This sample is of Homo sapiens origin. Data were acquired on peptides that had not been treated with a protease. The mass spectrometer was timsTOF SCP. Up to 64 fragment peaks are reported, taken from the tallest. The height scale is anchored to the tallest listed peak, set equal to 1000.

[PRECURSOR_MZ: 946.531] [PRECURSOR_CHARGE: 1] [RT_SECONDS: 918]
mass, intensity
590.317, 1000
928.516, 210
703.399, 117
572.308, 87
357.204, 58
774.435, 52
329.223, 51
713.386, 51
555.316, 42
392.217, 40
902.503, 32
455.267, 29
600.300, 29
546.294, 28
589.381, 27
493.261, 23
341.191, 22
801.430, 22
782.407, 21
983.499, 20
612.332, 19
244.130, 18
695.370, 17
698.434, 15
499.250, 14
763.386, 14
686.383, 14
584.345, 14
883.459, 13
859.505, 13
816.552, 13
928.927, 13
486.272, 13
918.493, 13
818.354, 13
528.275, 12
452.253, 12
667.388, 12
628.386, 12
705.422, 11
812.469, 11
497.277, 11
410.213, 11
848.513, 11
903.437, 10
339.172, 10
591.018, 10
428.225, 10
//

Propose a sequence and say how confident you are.
1. ATALPTGTSK | confident, 99%

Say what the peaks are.
b3 (244.13) | y4 (392.22) | y5 (493.26) | b6 (555.32) | y6-H2O (572.31) | a7 (584.35) | y6 (590.32) | b7 (612.33) | y7-NH3 (686.38) | b8-H2O (695.37) | y7 (703.40) | b8 (713.39) | y8 (774.44) | b9-H2O (782.41) | parent-H2O (928.52)

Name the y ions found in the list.
y4, y5, y6, y7 and y8.

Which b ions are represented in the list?
b3, b6, b7 and b8.

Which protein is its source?
E3 ubiquitin-protein ligase SIAH1 (SIAH1, Q8IUQ4), residues 6 to 15.